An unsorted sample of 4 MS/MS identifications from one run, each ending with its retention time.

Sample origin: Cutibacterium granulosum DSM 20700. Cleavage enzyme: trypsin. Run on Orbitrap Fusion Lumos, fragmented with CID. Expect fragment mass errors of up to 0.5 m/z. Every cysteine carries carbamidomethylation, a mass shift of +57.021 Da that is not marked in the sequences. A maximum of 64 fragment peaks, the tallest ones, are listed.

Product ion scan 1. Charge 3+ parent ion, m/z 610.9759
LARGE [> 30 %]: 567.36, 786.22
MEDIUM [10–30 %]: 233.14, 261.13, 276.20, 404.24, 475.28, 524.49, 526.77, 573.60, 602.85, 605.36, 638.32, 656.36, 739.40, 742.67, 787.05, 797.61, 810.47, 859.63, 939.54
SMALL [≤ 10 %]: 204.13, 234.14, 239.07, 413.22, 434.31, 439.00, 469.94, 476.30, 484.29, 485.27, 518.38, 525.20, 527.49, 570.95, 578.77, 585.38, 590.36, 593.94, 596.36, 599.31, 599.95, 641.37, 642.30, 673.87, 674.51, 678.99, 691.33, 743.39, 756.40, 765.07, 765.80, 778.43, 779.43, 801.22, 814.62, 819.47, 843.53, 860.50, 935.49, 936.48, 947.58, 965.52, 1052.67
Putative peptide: LFSHRPEWSTDTAVGK
Assignment confidence: confident
Peak identities:
786.22 y14²⁺
567.36 y15-H2O³⁺
233.14 a2
605.36 precursor-H2O³⁺
524.49 y14³⁺
475.28 y5
742.67 y13²⁺
573.60 y15³⁺
261.13 b2
859.63 y15²⁺
678.99 b11²⁺
814.62 b14²⁺
778.43 y8
673.87 y12²⁺
527.49 b8²⁺
765.07 b13²⁺
204.13 y2
590.36 y6
691.33 y7
641.37 b5
434.31 b7²⁺
476.30 y5 iso1
570.95 b9²⁺
779.43 y8 iso1
Recorded at 30.6 min

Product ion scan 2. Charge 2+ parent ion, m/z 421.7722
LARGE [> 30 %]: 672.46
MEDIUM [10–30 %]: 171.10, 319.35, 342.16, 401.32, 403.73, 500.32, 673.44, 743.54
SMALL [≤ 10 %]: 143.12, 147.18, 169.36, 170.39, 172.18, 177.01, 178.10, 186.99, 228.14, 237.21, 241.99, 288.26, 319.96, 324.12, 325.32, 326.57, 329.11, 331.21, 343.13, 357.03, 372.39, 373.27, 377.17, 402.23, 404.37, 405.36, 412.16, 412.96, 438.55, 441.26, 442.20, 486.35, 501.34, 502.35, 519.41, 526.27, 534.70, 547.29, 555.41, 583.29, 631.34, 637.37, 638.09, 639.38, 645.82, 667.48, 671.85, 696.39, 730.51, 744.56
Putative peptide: VAGELLLK
Assignment confidence: confident
Peak identities:
672.46 y6
171.10 b2
743.54 y7
673.44 y6 iso1
143.12 a2
744.56 y7 iso1
696.39 b7
486.35 y4
372.39 y7²⁺
373.27 y3
555.41 a6
583.29 b6
Recorded at 54.4 min

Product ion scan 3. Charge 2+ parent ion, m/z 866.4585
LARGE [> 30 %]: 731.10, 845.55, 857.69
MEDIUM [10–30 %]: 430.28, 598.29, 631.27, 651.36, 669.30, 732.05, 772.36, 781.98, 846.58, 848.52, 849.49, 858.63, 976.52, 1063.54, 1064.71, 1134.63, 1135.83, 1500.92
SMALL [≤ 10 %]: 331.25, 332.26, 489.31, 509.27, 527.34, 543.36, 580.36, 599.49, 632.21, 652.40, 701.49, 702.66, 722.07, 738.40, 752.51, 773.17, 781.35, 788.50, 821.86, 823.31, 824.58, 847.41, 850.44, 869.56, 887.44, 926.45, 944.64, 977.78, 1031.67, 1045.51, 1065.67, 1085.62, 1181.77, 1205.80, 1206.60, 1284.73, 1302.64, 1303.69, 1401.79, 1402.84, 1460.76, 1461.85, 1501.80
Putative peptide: VATPGTAASMGSSAIVVGR
Assignment confidence: confident
Peak identities:
731.10 y16²⁺
857.69 precursor-H2O²⁺
845.55 y9
430.28 y4
846.58 y9 iso1
1063.54 y11
1134.63 y12
1064.71 y11 iso1
1135.83 y12 iso1
651.36 b8-H2O
669.30 b8
772.36 y17-H2O²⁺
1500.92 b17
598.29 b7
976.52 y10
722.07 y16-H2O²⁺
1401.79 b16
738.40 b9-H2O
781.35 y17²⁺
1402.84 b16 iso1
1205.80 y13
580.36 b7-H2O
543.36 y5
509.27 b6-H2O
1501.80 b17 iso1
652.40 b8-H2O iso1
701.49 y7
926.45 b11-H2O
331.25 y3
1045.51 y11-H2O
887.44 b10
1284.73 b15-H2O
869.56 b10-H2O
1302.64 b15
527.34 b6
1460.76 y16
788.50 y8
Recorded at 43.1 min

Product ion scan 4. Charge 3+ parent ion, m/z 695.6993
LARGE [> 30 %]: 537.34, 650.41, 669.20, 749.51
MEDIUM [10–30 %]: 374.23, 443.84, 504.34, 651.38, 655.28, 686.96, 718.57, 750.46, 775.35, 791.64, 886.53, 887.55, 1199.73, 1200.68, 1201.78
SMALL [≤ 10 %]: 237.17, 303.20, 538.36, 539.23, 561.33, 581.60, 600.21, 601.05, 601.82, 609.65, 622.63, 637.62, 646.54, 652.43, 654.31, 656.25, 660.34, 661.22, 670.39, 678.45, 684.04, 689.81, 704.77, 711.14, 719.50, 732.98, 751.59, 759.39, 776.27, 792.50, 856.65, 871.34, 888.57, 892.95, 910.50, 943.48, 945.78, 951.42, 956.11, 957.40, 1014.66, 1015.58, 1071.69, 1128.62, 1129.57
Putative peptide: ALYRPGPMGANAHVLYAQR
Assignment confidence: confident
Peak identities:
650.41 y5
749.51 y6
537.34 y4
669.20 b13²⁺
651.38 y5 iso1
750.46 y6 iso1
718.57 b14²⁺
886.53 y7 or b8
1199.73 y11 or b12
775.35 b15²⁺
443.84 b8²⁺ or y7²⁺
791.64 y15²⁺
374.23 y3
504.34 b4
538.36 y4 iso1
303.20 y2
1014.66 b10
1071.69 y9
856.65 b16²⁺
943.48 b9
1128.62 b11
956.11 b18²⁺
Recorded at 34.0 min